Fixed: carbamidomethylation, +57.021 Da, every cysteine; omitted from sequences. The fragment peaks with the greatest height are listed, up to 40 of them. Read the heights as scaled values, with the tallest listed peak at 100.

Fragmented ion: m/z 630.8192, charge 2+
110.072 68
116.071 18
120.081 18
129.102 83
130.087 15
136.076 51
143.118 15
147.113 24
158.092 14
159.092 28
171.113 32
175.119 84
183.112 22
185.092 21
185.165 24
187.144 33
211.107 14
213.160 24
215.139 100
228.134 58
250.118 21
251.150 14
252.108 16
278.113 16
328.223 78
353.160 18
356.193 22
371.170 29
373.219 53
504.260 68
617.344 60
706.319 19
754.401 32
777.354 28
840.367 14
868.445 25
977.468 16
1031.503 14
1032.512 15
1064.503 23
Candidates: {"VPSSLAAAEEMR": "good"}
PTMs: none | Monoisotopic mass: 1259.6180 Da | Precursor error: +4.6 ppm | Matched intensity: 14% | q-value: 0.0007 | Neutral mass: 1259.624 Da
Peak assignments:
110.072 68 ?
116.071 18 ?
120.081 18 ?
129.102 83 ?
130.087 15 ?
136.076 51 ?
143.118 15 ?
147.113 24 ?
158.092 14 y1-NH3
159.092 28 ?
171.113 32 ?
175.119 84 y1
183.112 22 ?
185.092 21 ?
185.165 24 ?
187.144 33 ?
211.107 14 ?
213.160 24 ?
215.139 100 ?
228.134 58 ?
250.118 21 ?
251.150 14 ?
252.108 16 ?
278.113 16 ?
328.223 78 ?
353.160 18 ?
356.193 22 ?
371.170 29 ?
373.219 53 ?
504.260 68 ?
617.344 60 ?
706.319 19 y6
754.401 32 ?
777.354 28 y7
840.367 14 ?
868.445 25 ?
977.468 16 y9
1031.503 14 ?
1032.512 15 ?
1064.503 23 y10

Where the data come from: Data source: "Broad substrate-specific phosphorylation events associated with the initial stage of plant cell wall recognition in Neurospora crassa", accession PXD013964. Organism of origin: Neurospora crassa. Mycelia lysed, reduced, alkylated, trypsin digested, C18 desalted; 200 µg peptides enriched for phosphopeptides by Fe3+-NTA IMAC; label-free LC-MS/MS on Q Exactive (HF) for global and phospho-proteome. Recorded for this sample: strain: FGSC 2489; genotype: wild type; medium: Vogel's salts, pre-grown on 2% sucrose; treatment: glucomannodextrins; dose: 2 mM; time: 2 minute. The digesting enzyme was trypsin.